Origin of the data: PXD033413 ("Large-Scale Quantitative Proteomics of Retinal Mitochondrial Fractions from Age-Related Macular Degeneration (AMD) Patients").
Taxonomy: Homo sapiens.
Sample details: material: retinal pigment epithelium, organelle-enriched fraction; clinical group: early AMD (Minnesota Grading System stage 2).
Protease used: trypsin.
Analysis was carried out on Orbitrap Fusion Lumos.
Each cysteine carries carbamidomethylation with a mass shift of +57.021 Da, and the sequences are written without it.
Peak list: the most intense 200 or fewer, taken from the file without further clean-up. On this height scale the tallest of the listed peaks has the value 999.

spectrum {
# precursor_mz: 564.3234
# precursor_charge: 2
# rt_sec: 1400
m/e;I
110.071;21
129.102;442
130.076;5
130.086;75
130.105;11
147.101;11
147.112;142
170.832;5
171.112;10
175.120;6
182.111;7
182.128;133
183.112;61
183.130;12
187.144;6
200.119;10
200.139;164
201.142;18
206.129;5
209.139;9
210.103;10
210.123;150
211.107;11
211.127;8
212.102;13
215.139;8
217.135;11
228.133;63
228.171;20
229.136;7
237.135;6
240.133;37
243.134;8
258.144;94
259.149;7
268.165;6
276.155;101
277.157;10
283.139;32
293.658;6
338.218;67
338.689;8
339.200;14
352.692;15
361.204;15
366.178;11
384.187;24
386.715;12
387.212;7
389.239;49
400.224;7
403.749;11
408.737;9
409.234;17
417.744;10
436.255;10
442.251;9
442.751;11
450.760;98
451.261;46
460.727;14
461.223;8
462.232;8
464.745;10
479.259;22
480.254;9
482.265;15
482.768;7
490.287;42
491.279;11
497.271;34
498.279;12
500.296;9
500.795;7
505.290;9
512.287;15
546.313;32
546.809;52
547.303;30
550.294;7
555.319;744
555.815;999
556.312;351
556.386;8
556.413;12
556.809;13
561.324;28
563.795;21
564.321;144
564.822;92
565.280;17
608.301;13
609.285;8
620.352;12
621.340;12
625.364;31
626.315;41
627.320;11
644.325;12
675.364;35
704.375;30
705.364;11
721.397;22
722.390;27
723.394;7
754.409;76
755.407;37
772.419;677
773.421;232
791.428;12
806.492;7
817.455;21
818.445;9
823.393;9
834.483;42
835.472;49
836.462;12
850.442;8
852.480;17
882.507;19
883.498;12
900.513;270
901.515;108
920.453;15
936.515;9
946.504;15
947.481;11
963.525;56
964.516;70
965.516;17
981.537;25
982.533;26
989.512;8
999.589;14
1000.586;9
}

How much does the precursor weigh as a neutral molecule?
With 1.00728 as the proton mass, (m/z − 1.00728) × 2 = 1126.632 Da.

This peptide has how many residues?
The peptide has 10 residues.

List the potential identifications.
QVKPNATLEK
Probability correct: 99%

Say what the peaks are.
y1-H2O at 129.102, y1-NH3 at 130.086, y1-H2O M+1 at 130.105, y1 at 147.112, int TL-CO at 187.144, a2 at 200.139, a2 M+1 at 201.142, b2-H2O at 210.123, b2-NH3 at 211.107, b2-H2O M+1 at 211.127, int PN at 212.102, int TL at 215.139, b2 at 228.133, int VK at 228.171, b2 M+1 at 229.136, int LE at 243.134, y2-H2O at 258.144, y2-H2O M+1 at 259.149, y2 at 276.155, y2 M+1 at 277.157, int PNA at 283.139, b3-H2O at 338.218, b3-NH3 at 339.200, b7-H2O^2 at 361.204, int PNAT at 384.187, y7^2 at 386.715, y3 at 389.239, b8-H2O^2 at 417.744, b4-NH3 at 436.255, y8-NH3^2 at 442.251, y8-NH3^2 M+1 at 442.751, y8^2 at 450.760, y8^2 M+1 at 451.261, b9-H2O^2 at 482.265, b9-H2O^2 M+1 at 482.768, y4 at 490.287, int PNATL at 497.271, int PNATL M+1 at 498.279, y9^2 at 500.296, y9^2 M+1 at 500.795, b5-NH3 at 550.294, precursor-H2O^2 at 555.319, precursor-NH3^2 at 555.815, precursor-NH3^2 M+1 at 556.312, precursor-NH3^2 M+2 at 556.809, y5 at 561.324, precursor^2 at 564.321, precursor^2 M+1 at 564.822, b6-H2O at 620.352, b6-NH3 at 621.340, int PNATLE at 626.315, int PNATLE M+1 at 627.320, y6 at 675.364, b7-H2O at 721.397, b7-NH3 at 722.390, b7-NH3 M+1 at 723.394, y7-H2O at 754.409, y7-H2O M+1 at 755.407, y7 at 772.419, y7 M+1 at 773.421, b8-H2O at 834.483, b8-NH3 at 835.472, b8 at 852.480, y8-H2O at 882.507, y8-NH3 at 883.498, y8 at 900.513, y8 M+1 at 901.515, b9-H2O at 963.525, b9-NH3 at 964.516, b9-NH3 M+1 at 965.516, b9 at 981.537, b9 M+1 at 982.533, y9 at 999.589, y9 M+1 at 1000.586

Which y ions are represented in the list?
y1, y2, y3, y4, y5, y6, y7, y8 and y9.

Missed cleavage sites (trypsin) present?
Missed sites: 0.

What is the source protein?
Ceramide synthase 4 (CERS4, Q9HA82), residues 77 to 86.